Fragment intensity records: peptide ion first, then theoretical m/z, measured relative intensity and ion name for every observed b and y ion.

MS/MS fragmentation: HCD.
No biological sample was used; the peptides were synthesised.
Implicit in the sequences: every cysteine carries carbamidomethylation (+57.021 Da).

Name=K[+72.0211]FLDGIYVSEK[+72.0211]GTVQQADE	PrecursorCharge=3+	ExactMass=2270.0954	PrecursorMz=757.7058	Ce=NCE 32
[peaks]
148.060 (99) "y_1"
263.087 (100) "y_2"
334.124 (20) "y_3"
348.192 (28) "b_2"
461.276 (21) "b_3"
462.183 (10) "y_4"
524.251 (4) "y_9(2+)"
576.303 (17) "b_4"
590.242 (14) "y_5"
612.811 (5) "b_10(2+)"
632.289 (5) "y_11(2+)"
633.324 (13) "b_5"
746.408 (58) "b_6"
763.354 (1) "y_13(2+)"
790.358 (2) "y_7"
847.379 (1) "y_8"
848.407 (4) "y_15(2+)"
905.467 (1) "b_15(2+)"
909.472 (38) "b_7"
969.496 (1) "b_16(2+)"
1008.540 (14) "b_8"
1047.495 (6) "y_9"
1062.528 (2) "b_18(2+)"
1095.572 (13) "b_9"
1176.538 (1) "y_10"
1224.615 (4) "b_10"
1263.570 (1) "y_11"
1525.702 (1) "y_13"
1582.800 (1) "b_13"
END

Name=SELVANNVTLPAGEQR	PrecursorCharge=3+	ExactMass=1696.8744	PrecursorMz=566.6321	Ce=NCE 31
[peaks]
152.092 (1) "y_2(2+)"
175.119 (16) "y_1"
217.082 (38) "b_2"
303.178 (12) "y_2"
329.169 (40) "y_6(2+)"
330.166 (21) "b_3"
385.711 (2) "y_7(2+)"
429.234 (11) "b_4"
432.220 (1) "y_3"
436.235 (1) "y_8(2+)"
489.242 (11) "y_4"
560.279 (18) "y_5"
614.314 (4) "b_6"
657.331 (100) "y_6"
728.357 (6) "b_7"
770.416 (13) "y_7"
827.426 (1) "b_8"
871.463 (31) "y_8"
928.473 (1) "b_9"
970.532 (2) "y_9"
1041.557 (1) "b_10"
1084.575 (1) "y_10"
1198.617 (1) "y_11"
1269.655 (1) "y_12"
END

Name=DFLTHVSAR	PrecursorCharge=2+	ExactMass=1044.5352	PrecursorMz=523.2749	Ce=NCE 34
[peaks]
175.119 (16) "y_1"
246.156 (3) "y_2"
263.103 (61) "b_2"
285.161 (48) "y_5(2+)"
333.188 (32) "y_3"
335.685 (35) "y_6(2+)"
376.187 (12) "b_3"
392.227 (26) "y_7(2+)"
432.257 (56) "y_4"
465.761 (10) "y_8(2+)"
477.234 (6) "b_4"
569.315 (73) "y_5"
614.293 (5) "b_5"
670.363 (100) "y_6"
783.447 (40) "y_7"
END